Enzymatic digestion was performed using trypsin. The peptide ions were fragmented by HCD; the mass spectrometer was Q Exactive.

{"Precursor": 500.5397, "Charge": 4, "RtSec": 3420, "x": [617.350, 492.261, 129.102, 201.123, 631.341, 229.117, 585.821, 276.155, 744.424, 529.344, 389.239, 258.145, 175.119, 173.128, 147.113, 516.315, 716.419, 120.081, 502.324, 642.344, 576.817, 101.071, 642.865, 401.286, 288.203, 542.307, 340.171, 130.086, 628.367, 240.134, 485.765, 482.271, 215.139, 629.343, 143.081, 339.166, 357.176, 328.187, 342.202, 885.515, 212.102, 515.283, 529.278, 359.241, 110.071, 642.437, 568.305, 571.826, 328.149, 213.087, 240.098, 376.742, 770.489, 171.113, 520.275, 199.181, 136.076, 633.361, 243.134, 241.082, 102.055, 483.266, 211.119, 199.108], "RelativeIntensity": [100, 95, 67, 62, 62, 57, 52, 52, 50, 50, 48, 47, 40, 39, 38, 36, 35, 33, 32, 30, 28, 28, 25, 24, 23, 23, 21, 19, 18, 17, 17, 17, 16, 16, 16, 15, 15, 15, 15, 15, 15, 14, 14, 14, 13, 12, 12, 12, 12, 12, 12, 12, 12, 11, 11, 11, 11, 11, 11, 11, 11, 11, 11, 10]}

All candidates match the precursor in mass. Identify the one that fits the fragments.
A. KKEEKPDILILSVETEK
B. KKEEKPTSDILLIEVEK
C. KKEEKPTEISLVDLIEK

C = KKEEKPTEISLVDLIEK. Totals of matched b and y ions: 5 for A, 7 for B and 12 for C.

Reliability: confident, 99%
Marked peaks: 102.055 Imm-E, 129.102 b2++, 130.086 y1-NH3, 147.113 y1, 258.145 b4++, 276.155 y2, 328.149 internal PTE, 328.187 internal LVD, 342.202 internal DLI, 389.239 y3, 485.765 b8++, 502.324 y4, 515.283 b4, 542.307 b9++, 576.817 b10-H2O++, 585.821 b10++, 617.350 y5, 633.361 b11-H2O++, 716.419 y6